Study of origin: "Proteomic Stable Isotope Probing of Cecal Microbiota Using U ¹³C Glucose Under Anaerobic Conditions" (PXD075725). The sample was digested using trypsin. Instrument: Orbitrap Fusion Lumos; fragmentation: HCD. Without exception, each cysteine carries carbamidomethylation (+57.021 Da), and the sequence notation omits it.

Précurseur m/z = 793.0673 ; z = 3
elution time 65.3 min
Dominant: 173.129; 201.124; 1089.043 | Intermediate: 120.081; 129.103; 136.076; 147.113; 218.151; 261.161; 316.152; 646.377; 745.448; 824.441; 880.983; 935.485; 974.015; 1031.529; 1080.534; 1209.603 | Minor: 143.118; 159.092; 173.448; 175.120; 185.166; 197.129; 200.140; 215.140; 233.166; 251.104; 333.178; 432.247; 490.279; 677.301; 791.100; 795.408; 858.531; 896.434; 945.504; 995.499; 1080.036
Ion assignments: y1 +K = 147.113 | y2 +A = 218.151 | y3 +D = 333.178 | y4 +V = 432.247 | y6 +TI = 646.377 | y7 +V = 745.448 | y8 +I = 858.531 | y14²⁺ = 824.441 | y15²⁺ +I = 880.983 | y16²⁺ +E = 945.504 | y17²⁺ +G = 974.015 | y18²⁺ +D = 1031.529 | y19²⁺ +D = 1089.043 | b2 +TV = 201.124 | b3 +D = 316.152 | b19²⁺ = 1080.534 | y1-H2O = 129.103 | y2-H2O = 200.140 | y19-H2O²⁺ = 1080.036 | a2 = 173.129 | int(TI-H2O) = 197.129 | int(TI) = 215.140 | int(FI-CO) = 233.166 | int(FI) = 261.161 | F immonium = 120.081
Sequence: TVDDGEINENREFIVTIVDAK
Certainty: high
PTMs: none
Calculated monoisotopic mass: 2376.1809 Da
Mass error: -0.3 ppm
Matched intensity: 86%
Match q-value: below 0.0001
Observed mass: 2376.180 Da